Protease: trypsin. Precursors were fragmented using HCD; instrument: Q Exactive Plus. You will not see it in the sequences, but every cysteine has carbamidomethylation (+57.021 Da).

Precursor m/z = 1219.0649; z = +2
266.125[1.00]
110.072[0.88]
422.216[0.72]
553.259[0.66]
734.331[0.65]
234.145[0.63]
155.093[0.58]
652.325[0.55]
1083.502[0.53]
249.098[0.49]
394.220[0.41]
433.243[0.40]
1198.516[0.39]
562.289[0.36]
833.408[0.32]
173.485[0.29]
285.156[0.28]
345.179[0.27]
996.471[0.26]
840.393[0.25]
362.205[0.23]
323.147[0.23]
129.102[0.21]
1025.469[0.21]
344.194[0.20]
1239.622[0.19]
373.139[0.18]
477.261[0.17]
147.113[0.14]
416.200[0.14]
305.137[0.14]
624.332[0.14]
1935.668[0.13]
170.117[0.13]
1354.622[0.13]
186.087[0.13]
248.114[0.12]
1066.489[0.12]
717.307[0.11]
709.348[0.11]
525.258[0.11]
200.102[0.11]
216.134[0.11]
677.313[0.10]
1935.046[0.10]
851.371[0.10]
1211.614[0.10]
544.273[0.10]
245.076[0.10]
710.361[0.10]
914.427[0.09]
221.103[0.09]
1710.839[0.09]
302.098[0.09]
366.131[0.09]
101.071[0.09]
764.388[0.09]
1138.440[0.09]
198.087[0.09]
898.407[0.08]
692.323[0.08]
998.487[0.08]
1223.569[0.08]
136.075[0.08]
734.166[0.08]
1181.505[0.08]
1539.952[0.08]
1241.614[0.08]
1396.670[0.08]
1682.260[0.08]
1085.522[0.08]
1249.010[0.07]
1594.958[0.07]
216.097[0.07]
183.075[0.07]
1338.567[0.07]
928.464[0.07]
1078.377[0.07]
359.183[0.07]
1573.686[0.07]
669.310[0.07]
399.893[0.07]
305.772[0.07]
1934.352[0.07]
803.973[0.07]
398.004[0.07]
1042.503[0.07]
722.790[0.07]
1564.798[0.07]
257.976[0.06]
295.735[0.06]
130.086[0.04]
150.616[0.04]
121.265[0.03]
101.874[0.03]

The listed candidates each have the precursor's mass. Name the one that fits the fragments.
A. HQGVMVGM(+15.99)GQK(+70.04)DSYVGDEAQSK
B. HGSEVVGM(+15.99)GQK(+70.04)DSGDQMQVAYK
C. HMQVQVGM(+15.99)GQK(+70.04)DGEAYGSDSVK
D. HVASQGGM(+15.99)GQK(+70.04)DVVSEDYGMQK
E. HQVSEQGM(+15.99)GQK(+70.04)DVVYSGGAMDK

Option A. Matching the b and y ions to the spectrum gives 20 for A, 1 for B, 1 for C, 1 for D and 2 for E.

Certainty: fairly confident, 90%
Ions assigned: 266.125 b2, 110.072 H immonium, 422.216 b4, 553.259 b5, 734.331 y7, 234.145 y2, 652.325 b6, 1083.502 y10, 249.098 b2-NH3, 394.220 a4, 433.243 y4, 1198.516 y11, 562.289 y5, 833.408 y8, 285.156 internal-QGV, 345.179 y3-NH3, 996.471 y9, 362.205 y3, 323.147 b3, 129.102 y1-H2O, 344.194 y3-H2O, 1239.622 b11, 373.139 internal-GDEA, 147.113 y1, 416.200 internal-QGVM, 305.137 b3-H2O, 624.332 a6, 1354.622 b12, 186.087 internal-QG, 248.114 b2-H2O, 1066.489 y10-NH3, 717.307 y7-NH3, 709.348 b7, 525.258 a5, 200.102 internal-AQ, 216.134 y2-H2O, 677.313 y6, 1211.614 a11, 544.273 y5-H2O, 245.076 internal-DE, 302.098 internal-GDE, 366.131 internal-DSY, 101.071 Q immonium, 198.087 internal-QS-H2O, 692.323 b7-NH3, 136.075 Y immonium, 1181.505 y11-NH3, 1396.670 y12, 216.097 internal-QS, 669.310 b12-NH3++, 130.086 y1-NH3